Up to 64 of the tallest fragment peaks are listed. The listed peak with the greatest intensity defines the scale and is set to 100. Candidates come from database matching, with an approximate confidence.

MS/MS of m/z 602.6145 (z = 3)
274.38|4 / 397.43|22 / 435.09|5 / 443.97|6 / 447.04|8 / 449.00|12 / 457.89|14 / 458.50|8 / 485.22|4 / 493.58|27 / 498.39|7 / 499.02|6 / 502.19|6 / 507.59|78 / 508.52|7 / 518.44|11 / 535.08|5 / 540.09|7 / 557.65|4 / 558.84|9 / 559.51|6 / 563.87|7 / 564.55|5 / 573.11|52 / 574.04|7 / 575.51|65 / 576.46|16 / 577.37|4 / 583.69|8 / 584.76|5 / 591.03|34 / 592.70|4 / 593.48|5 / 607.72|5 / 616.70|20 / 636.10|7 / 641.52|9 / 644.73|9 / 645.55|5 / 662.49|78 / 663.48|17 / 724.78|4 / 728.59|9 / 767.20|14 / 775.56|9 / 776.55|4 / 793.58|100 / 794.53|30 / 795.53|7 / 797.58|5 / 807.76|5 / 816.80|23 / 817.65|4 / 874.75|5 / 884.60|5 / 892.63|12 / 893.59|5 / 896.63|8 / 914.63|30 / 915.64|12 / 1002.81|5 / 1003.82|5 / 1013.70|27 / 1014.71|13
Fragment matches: 274.38 -> y2 +VR; 518.44 -> y4 +DE; 575.51 -> y5 +G; 662.49 -> y6 +S; 793.58 -> y7 +M; 397.43 -> y7(2+); 892.63 -> y8 +V; 447.04 -> y8(2+); 540.09 -> y9(2+) +W; 583.69 -> y10(2+) +S; 641.52 -> b6; 728.59 -> b7 +S; 914.63 -> b8 +W; 457.89 -> b8(2+); 1013.70 -> b9 +V; 507.59 -> b9(2+); 573.11 -> b10(2+) +M; 616.70 -> b11(2+) +S; 767.20 -> b14(2+) +GDE; 816.80 -> b15(2+) +V; 775.56 -> y7-H2O; 896.63 -> b8-H2O; 449.00 -> b8-H2O(2+); 576.46 -> y5 M+1; 663.48 -> y6 M+1; 794.53 -> y7 M+1; 893.59 -> y8 M+1; 915.64 -> b8 M+1; 1014.71 -> b9 M+1
Candidates: {"EHAFGVSWVMSGDEVR": "99%"}
Error: +0.8 ppm
Explained intensity: 74%
Backbone bonds with an ion: 9 of 15
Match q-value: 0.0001
Precursor neutral mass: 1804.822 Da
Stretches of unproven order: E1-V6, D13-E14

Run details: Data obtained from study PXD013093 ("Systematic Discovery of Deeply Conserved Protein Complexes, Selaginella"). Taxon: Selaginella moellendorffii. Sample details: run type: fraction series; material: green tissue; extract: native protein extract, size exclusion chromatography; fraction: SEC fraction 26. Proteins were cut into peptides with trypsin. Spectrometer: Orbitrap Fusion Lumos. MS2 resolution: low (0.5 m/z tolerance).